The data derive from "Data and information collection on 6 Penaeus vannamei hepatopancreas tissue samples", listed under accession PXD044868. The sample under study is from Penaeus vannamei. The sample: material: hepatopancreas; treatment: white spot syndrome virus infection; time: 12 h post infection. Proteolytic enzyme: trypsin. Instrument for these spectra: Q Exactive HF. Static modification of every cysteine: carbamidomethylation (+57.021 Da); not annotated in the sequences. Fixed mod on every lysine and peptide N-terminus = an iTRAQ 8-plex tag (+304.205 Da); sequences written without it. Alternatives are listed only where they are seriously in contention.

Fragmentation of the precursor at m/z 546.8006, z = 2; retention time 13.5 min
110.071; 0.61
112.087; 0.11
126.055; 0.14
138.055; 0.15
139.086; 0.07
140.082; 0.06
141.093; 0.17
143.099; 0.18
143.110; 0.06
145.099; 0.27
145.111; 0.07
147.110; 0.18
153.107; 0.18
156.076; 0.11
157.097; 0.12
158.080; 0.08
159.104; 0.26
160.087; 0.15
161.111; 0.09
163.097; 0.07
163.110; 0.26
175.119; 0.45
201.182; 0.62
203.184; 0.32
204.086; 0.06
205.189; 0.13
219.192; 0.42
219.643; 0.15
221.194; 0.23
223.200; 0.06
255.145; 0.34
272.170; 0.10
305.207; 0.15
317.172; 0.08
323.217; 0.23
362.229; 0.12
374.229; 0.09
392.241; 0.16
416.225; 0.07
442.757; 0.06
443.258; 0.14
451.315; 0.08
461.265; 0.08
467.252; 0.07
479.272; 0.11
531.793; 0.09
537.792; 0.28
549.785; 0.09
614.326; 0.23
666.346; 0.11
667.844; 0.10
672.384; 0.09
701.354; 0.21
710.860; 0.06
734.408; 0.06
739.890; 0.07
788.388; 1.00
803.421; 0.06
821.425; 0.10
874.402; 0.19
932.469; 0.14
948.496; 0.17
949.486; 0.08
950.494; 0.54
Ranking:
- SSPTGSPR: 0.80
- SSPASSPR: 0.15
More than one sequence is compatible with the scan.
Observed mass: 1091.587 Da
Peaks accounted for, taking the likeliest candidate: 175.119 y1 | 272.170 y2 | 416.225 y4 | 614.326 y6 | 701.354 y7 | 392.241 b1 | 479.272 b2 | 734.408 b5 | 821.425 b6 | 255.145 y2-NH3 | 461.265 b2-H2O | 803.421 b6-H2O | 537.792 prec-H2O^2 | 112.087 imm. R-NH3